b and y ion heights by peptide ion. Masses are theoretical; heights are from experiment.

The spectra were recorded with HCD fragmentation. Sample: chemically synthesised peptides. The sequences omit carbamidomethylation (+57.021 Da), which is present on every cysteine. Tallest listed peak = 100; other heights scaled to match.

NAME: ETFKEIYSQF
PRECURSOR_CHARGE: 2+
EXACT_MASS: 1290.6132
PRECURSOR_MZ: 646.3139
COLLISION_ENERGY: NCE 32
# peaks
m_z=166.086; h=100; id=y1
m_z=294.145; h=30; id=y2
m_z=381.177; h=18; id=y3
m_z=635.304; h=35; id=b5
m_z=748.388; h=55; id=b6
m_z=911.451; h=21; id=b7
m_z=998.483; h=13; id=b8

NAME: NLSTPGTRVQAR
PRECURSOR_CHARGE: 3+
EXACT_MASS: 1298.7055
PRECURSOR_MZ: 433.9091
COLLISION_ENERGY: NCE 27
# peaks
m_z=175.119; h=1; id=y1
m_z=228.134; h=5; id=b2
m_z=394.230; h=1; id=y7^2
m_z=442.757; h=21; id=y8^2
m_z=493.281; h=11; id=y9^2
m_z=527.786; h=4; id=b10^2
m_z=536.797; h=100; id=y10^2
m_z=593.339; h=6; id=y11^2

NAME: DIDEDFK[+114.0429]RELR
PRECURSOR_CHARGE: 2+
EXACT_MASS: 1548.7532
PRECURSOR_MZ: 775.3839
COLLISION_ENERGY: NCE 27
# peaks
m_z=175.119; h=16; id=y1
m_z=288.203; h=32; id=y2
m_z=344.145; h=3; id=b3
m_z=417.246; h=3; id=y3
m_z=481.780; h=66; id=y6^2
m_z=539.294; h=13; id=y7^2
m_z=603.815; h=80; id=y8^2
m_z=661.328; h=11; id=y9^2
m_z=717.870; h=100; id=y10^2
m_z=1262.565; h=24; id=b9
m_z=1375.649; h=9; id=b10

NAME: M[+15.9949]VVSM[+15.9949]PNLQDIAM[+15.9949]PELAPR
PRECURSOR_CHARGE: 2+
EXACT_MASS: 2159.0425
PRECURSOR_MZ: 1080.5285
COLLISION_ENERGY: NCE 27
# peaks
m_z=175.119; h=3; id=y1
m_z=247.111; h=35; id=b2
m_z=272.172; h=42; id=y2
m_z=343.209; h=32; id=y3
m_z=346.180; h=66; id=b3
m_z=433.212; h=14; id=b4
m_z=456.293; h=9; id=y4
m_z=580.247; h=33; id=b5
m_z=585.336; h=2; id=y5
m_z=682.388; h=94; id=y6
m_z=790.909; h=33; id=y14^2
m_z=829.424; h=23; id=y7
m_z=864.426; h=9; id=y15^2
m_z=900.461; h=36; id=y8
m_z=904.427; h=8; id=b8
m_z=907.942; h=7; id=y16^2
m_z=957.477; h=6; id=y17^2
m_z=1013.545; h=12; id=y9
m_z=1032.485; h=4; id=b9
m_z=1128.572; h=25; id=y10
m_z=1147.512; h=4; id=b10
m_z=1256.630; h=23; id=y11
m_z=1260.596; h=6; id=b11
m_z=1331.633; h=5; id=b12
m_z=1369.714; h=9; id=y12
m_z=1478.669; h=11; id=b13
m_z=1483.757; h=3; id=y13
m_z=1580.810; h=100; id=y14
m_z=1727.845; h=3; id=y15
m_z=1814.878; h=15; id=y16
m_z=1913.946; h=2; id=y17

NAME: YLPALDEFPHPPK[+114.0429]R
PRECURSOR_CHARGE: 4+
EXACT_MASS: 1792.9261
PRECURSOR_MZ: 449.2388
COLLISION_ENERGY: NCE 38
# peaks
m_z=175.119; h=6; id=y1
m_z=277.155; h=12; id=b2
m_z=306.185; h=10; id=y4^2
m_z=374.207; h=5; id=b3
m_z=374.714; h=8; id=y5^2
m_z=417.257; h=5; id=y2
m_z=423.241; h=6; id=y6^2
m_z=445.245; h=5; id=b4
m_z=496.775; h=1; id=y7^2
m_z=514.310; h=13; id=y3
m_z=561.296; h=1; id=y8^2
m_z=611.362; h=100; id=y4
m_z=618.810; h=2; id=y9^2
m_z=748.421; h=9; id=y5
m_z=845.474; h=13; id=y6

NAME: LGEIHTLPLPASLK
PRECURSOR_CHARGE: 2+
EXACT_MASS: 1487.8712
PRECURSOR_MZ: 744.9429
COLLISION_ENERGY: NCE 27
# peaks
m_z=147.113; h=15; id=y1
m_z=171.113; h=6; id=b2
m_z=260.197; h=9; id=y2
m_z=300.155; h=39; id=b3
m_z=347.229; h=13; id=y3
m_z=413.239; h=10; id=b4
m_z=418.266; h=5; id=y4
m_z=515.319; h=52; id=y5
m_z=536.313; h=2; id=b10^2
m_z=538.827; h=70; id=y10^2
m_z=550.298; h=38; id=b5
m_z=571.832; h=6; id=b11^2
m_z=595.369; h=17; id=y11^2
m_z=615.348; h=6; id=b12^2
m_z=628.403; h=4; id=y6
m_z=651.346; h=33; id=b6
m_z=659.890; h=10; id=y12^2
m_z=688.401; h=17; id=y13^2
m_z=725.456; h=100; id=y7
m_z=764.430; h=43; id=b7
m_z=838.540; h=44; id=y8
m_z=861.483; h=3; id=b8
m_z=939.587; h=73; id=y9
m_z=974.567; h=35; id=b9
m_z=1076.646; h=52; id=y10
m_z=1142.657; h=7; id=b11
m_z=1189.730; h=2; id=y11
m_z=1229.689; h=7; id=b12
m_z=1342.773; h=6; id=b13

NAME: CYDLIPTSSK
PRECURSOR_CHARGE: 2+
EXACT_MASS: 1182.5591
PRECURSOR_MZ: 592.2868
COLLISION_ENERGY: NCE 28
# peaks
m_z=147.113; h=10; id=y1
m_z=234.145; h=1; id=y2
m_z=321.177; h=6; id=y3
m_z=324.101; h=14; id=b2
m_z=422.225; h=5; id=y4
m_z=439.128; h=38; id=b3
m_z=519.277; h=100; id=y5
m_z=552.212; h=22; id=b4
m_z=632.361; h=26; id=y6
m_z=665.296; h=6; id=b5
m_z=745.445; h=15; id=y7
m_z=860.472; h=58; id=y8
m_z=1023.536; h=6; id=y9

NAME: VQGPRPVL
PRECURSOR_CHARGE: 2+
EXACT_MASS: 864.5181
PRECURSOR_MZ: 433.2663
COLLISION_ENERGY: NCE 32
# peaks
m_z=132.102; h=6; id=y1
m_z=228.134; h=12; id=b2
m_z=285.156; h=2; id=b3
m_z=318.185; h=2; id=b6^2
m_z=328.223; h=4; id=y3
m_z=484.324; h=2; id=y4
m_z=538.310; h=2; id=b5
m_z=581.377; h=11; id=y5
m_z=635.362; h=1; id=b6
m_z=638.398; h=100; id=y6
m_z=734.431; h=2; id=b7
m_z=766.457; h=15; id=y7

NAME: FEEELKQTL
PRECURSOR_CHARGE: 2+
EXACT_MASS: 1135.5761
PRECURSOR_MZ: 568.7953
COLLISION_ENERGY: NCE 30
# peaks
m_z=132.102; h=20; id=y1
m_z=233.150; h=26; id=y2
m_z=277.118; h=100; id=b2
m_z=361.208; h=7; id=y3
m_z=406.161; h=18; id=b3
m_z=452.724; h=3; id=b7^2
m_z=489.303; h=37; id=y4
m_z=503.248; h=6; id=b8^2
m_z=535.203; h=16; id=b4
m_z=602.387; h=29; id=y5
m_z=648.288; h=11; id=b5
m_z=731.430; h=19; id=y6
m_z=776.383; h=5; id=b6
m_z=860.472; h=65; id=y7
m_z=904.441; h=19; id=b7
m_z=989.515; h=16; id=y8
m_z=1005.489; h=10; id=b8

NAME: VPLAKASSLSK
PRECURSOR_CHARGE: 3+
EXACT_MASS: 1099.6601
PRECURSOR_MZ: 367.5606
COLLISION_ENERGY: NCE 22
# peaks
m_z=147.113; h=2; id=y1
m_z=197.128; h=3; id=b2
m_z=234.145; h=2; id=y2
m_z=360.716; h=2; id=y7^2
m_z=396.235; h=7; id=y8^2
m_z=434.261; h=1; id=y4
m_z=452.777; h=26; id=y9^2
m_z=501.303; h=100; id=y10^2
m_z=521.293; h=2; id=y5
m_z=592.330; h=6; id=y6
m_z=720.425; h=3; id=y7
m_z=791.462; h=8; id=y8

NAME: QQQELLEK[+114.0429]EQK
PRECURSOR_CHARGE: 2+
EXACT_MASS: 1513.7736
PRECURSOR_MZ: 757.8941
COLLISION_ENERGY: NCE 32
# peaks
m_z=147.113; h=14; id=y1
m_z=257.124; h=27; id=b2
m_z=275.171; h=26; id=y2
m_z=404.214; h=14; id=y3
m_z=646.352; h=56; id=y4
m_z=775.394; h=88; id=y5
m_z=888.479; h=100; id=y6
m_z=1001.563; h=81; id=y7
m_z=1130.605; h=55; id=y8
m_z=1258.664; h=51; id=y9

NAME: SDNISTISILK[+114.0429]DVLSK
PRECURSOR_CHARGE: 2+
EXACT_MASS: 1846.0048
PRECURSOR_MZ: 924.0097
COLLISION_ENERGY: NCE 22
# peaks
m_z=147.113; h=6; id=y1
m_z=234.145; h=22; id=y2
m_z=317.109; h=23; id=b3
m_z=347.229; h=19; id=y3
m_z=430.193; h=28; id=b4
m_z=446.297; h=8; id=y4
m_z=517.225; h=10; id=b5
m_z=561.324; h=18; id=y5
m_z=618.273; h=5; id=b6
m_z=709.417; h=10; id=y12^2
m_z=731.357; h=22; id=b7
m_z=803.462; h=32; id=y6
m_z=818.389; h=8; id=b8
m_z=822.980; h=20; id=y14^2
m_z=916.546; h=53; id=y7
m_z=931.473; h=5; id=b9
m_z=1029.630; h=19; id=y8
m_z=1044.557; h=6; id=b10
m_z=1116.662; h=100; id=y9
m_z=1229.746; h=26; id=y10
m_z=1286.695; h=12; id=b11
m_z=1330.794; h=29; id=y11
m_z=1417.826; h=55; id=y12
m_z=1613.875; h=11; id=b14